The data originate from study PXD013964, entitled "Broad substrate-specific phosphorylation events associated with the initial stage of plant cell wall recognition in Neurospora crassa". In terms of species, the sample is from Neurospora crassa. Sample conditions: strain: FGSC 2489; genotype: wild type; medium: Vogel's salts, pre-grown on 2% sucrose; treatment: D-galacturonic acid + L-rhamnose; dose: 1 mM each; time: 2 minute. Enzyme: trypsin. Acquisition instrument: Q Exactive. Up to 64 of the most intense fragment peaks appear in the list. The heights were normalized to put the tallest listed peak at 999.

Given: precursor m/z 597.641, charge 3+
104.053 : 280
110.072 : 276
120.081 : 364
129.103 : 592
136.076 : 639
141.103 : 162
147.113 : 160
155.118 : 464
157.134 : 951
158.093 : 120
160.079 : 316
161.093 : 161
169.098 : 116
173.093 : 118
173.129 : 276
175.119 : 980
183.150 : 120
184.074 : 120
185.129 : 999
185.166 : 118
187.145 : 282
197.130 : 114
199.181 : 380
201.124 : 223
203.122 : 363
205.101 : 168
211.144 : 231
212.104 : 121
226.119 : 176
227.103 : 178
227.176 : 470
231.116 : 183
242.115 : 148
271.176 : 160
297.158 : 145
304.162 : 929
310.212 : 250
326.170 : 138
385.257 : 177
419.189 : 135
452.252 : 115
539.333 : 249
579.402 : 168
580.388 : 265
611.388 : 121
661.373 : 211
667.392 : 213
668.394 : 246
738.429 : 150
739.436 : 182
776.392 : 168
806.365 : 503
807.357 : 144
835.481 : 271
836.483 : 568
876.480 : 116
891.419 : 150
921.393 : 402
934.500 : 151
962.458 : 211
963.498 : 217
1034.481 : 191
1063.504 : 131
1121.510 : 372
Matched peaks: 185.129 [b2] | 175.119 [y1] | 157.134 [a2] | 304.162 [y2] | 806.365 [y7] | 921.393 [y8] | 1121.510 [y10] | 1034.481 [y9] | 739.436 [b8-H2O] | 419.189 [y3] | 158.093 [y1-NH3]
Putative IDs: {"IALATSLSLDGSKDDER": 0.99}
Theoretical neutral mass: 1789.9058 Da
Matched intensity: 32%
Backbone bonds with an ion: 8 of 16
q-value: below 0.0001
From protein: DNA-directed RNA polymerases I, II, and III subunit RPABC3 (NCU08030, Q7SAL1)
Organism: Neurospora crassa
Neutral mass: 1789.901 Da
Residues the ladder does not order: I1-A2, L3-L7, G11-D14